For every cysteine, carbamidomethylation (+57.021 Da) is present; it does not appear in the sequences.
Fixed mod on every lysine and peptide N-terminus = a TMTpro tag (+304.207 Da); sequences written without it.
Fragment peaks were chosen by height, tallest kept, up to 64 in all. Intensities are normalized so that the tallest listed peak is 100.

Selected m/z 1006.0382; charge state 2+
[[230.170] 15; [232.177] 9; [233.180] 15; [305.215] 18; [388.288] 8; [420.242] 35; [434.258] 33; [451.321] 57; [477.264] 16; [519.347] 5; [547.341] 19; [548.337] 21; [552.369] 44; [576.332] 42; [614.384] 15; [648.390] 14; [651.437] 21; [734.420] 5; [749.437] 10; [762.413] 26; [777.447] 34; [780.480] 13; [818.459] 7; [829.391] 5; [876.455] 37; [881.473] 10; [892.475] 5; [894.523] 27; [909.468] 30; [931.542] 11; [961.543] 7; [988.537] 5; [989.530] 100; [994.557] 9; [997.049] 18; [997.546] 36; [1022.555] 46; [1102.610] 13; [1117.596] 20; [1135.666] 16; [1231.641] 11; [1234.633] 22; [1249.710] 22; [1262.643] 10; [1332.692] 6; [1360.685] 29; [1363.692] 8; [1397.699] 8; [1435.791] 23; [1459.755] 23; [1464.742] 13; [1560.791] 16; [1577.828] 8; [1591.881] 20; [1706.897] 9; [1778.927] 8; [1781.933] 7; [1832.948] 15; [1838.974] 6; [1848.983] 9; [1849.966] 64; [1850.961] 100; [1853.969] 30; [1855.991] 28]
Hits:
#1 EITTCLPDYYK [99%]
PTMs: only the fixed ones; Elemental formula: C79[13C]14H145N15[15N]4O27S; Calculated monoisotopic mass: 2010.0629 Da; Intensity explained: 37%; Backbone bonds with an ion: 10 of 10; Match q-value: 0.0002; Source protein: Probable leucine--tRNA ligase, mitochondrial (Lars2, Q8VDC0); Observed mass: 2010.062 Da; Order not fixed by the main ion series: none
Peak labels: 305.215: cleaved tag, 434.258: b(1), 451.321: y(1), 519.347: a(2), 547.341: b(2), 614.384: y(2), 648.390: b(3), 749.437: b(4), 777.447: y(3), 881.473: a(5), 892.475: y(4), 909.468: b(5), 989.530: y(5), 994.557: a(6), 1022.555: b(6), 1102.610: y(6), 1234.633: b(8), 1262.643: y(7), 1363.692: y(8), 1397.699: b(9), 1464.742: y(9), 1560.791: y(10)-NH3, 1577.828: y(10)

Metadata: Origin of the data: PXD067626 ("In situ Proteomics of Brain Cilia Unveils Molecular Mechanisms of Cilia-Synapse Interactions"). Sampled organism(s): Mus musculus. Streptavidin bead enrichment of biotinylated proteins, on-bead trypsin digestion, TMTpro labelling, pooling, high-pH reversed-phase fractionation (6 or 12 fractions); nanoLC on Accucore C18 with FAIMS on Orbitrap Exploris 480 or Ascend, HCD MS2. Enzyme used for proteolysis: trypsin. How were the ions fragmented? By HCD.